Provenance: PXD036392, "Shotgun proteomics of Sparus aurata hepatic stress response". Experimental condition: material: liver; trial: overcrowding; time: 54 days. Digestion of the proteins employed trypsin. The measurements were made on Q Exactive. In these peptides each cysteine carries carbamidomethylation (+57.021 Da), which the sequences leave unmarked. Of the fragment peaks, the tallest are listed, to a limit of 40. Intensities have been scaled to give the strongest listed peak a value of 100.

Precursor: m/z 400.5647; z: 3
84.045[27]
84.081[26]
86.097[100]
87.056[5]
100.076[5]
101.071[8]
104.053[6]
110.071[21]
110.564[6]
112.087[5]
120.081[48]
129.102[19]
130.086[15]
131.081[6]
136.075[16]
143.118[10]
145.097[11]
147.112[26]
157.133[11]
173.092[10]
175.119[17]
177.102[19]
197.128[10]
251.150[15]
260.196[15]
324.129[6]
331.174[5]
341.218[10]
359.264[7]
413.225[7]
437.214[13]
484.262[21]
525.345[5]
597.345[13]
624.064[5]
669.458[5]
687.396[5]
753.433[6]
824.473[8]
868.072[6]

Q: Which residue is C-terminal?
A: Residue: lysine (K).

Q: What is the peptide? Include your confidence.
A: {"IHGEIQYVIK": "high"}

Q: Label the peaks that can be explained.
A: 84.05 [imm(E-H2O)] | 84.08 [imm(K-NH3)] | 86.10 [imm(L/I)] | 101.07 [imm(Q)] | 110.07 [imm(H)] | 129.10 [y1-H2O] | 130.09 [y1-NH3] | 136.08 [imm(Y)] | 147.11 [y1] | 251.15 [b2] | 260.20 [y2] | 324.13 [internal-HGE] | 359.26 [y3] | 437.21 [b4]